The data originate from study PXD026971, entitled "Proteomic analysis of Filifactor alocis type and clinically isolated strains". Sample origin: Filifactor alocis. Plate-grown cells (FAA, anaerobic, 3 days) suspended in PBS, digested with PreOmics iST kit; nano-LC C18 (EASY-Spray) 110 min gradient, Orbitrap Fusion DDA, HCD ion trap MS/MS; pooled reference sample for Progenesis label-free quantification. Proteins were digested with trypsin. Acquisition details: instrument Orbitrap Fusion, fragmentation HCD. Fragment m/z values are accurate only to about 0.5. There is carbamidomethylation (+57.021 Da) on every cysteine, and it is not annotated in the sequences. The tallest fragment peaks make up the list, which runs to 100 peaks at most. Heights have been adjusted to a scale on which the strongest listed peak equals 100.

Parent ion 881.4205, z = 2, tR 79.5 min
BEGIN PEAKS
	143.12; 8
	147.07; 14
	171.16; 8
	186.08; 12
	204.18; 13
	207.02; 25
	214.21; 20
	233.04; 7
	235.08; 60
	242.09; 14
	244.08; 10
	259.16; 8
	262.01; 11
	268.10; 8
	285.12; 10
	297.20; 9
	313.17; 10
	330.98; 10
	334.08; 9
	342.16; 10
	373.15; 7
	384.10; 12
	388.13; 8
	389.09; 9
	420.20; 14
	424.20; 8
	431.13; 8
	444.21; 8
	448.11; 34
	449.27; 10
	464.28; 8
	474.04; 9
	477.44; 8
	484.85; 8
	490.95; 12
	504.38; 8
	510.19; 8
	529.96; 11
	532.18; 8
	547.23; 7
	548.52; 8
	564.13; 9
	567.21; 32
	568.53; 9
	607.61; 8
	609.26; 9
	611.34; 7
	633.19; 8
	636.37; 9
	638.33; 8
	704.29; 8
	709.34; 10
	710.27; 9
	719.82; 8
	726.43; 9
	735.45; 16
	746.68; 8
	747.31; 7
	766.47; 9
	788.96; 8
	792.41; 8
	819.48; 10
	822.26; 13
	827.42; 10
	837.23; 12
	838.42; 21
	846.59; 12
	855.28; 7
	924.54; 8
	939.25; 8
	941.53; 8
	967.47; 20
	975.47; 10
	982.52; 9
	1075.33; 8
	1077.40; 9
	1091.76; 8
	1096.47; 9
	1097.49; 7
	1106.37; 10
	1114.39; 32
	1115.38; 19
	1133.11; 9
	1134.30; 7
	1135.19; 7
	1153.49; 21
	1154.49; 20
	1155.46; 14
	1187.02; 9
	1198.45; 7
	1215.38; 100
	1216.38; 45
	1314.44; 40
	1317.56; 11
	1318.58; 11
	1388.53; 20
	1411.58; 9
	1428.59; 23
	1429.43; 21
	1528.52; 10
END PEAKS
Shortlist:
1. YAVNVTFEEAAFGTDK (99%)
Modified residues: none; Calculated monoisotopic mass: 1760.8257 Da; Backbone bonds with an ion: 12 of 15; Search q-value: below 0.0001; Protein: Chaperone protein DnaJ (dnaJ, D6GR88); Precursor neutral mass: 1760.826 Da; Order not fixed by the main ion series: Y1-A2, F12-T14
Fragment matches:
y11: 1215.38
b2: 235.08
y11 iso1: 1216.38
y12: 1314.44
b4: 448.11
y10: 1114.39
y5: 567.21
a2: 207.02
y13: 1428.59
y13 iso1: 1429.43
y8: 838.42
y9: 967.47
y10 iso1: 1115.38
y4 or a4: 420.20
y1: 147.07
y2: 262.01
y7: 709.34
b10-H2O: 1106.37
y2-H2O: 244.08
b4 iso1: 449.27
y10-H2O or a10: 1096.47
y13-NH3: 1411.58
b3: 334.08
b8: 924.54
b4-NH3: 431.13
y6: 638.33
y11-NH3: 1198.45
b5: 547.23